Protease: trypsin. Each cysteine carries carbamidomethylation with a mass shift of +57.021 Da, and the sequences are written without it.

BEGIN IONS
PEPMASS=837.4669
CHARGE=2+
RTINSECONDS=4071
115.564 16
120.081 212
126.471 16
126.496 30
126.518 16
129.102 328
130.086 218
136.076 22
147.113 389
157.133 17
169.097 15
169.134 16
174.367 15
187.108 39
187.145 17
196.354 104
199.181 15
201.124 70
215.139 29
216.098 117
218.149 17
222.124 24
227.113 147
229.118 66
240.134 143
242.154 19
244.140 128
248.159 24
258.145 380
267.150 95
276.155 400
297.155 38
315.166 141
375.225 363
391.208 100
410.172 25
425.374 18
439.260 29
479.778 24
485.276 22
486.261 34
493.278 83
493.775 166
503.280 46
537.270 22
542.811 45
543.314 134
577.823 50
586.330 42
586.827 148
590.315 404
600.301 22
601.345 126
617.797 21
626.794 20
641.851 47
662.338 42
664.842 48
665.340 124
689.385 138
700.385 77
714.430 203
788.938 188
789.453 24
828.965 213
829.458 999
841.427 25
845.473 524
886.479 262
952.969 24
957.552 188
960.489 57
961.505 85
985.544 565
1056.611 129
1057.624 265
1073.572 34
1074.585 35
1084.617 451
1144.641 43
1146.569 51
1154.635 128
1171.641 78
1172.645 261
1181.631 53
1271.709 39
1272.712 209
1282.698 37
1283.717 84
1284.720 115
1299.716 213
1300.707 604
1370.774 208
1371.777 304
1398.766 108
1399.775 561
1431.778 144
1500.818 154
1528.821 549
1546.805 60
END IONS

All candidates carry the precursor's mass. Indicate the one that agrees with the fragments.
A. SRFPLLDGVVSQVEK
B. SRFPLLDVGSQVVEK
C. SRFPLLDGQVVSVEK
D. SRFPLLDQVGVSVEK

A
b and y ions that find a matching peak: 24 for A, 17 for B, 15 for C and 14 for D.

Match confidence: 0.99
Identified fragments: immonium F 120.081, y1-H2O+ 129.102, y1-NH3+ 130.086, y1+ 147.113, int VS-H2O 169.097, int VS 187.108, int LD-CO 201.124, int SQ 216.098, b2-NH3+ 227.113, int LD 229.118, b2+ 244.140, y2-H2O+ 258.145, y2+ 276.155, int VSQ-H2O 297.155, int VSQ 315.166, y3+ 375.225, b3+ 391.208, y4-H2O+ 485.276, y4-NH3+ 486.261, b9++ 493.278, y4+ 503.280, b10++ 542.811, b11-NH3++ 577.823, b11++ 586.330, y5+ 590.315, b5+ 601.345, b12-NH3++ 641.851, y6+ 689.385, b6+ 714.430, b7+ 829.458, y8+ 845.473, b8+ 886.479, a9+ 957.552, y9+ 960.489, b9+ 985.544, y10+ 1073.572, b10+ 1084.617, b11-NH3+ 1154.635, b11+ 1171.641, a12+ 1271.709, y12+ 1283.717, y12+ M+1 1284.720, b12+ 1299.716, a13+ 1370.774, a13+ M+1 1371.777, b13+ 1398.766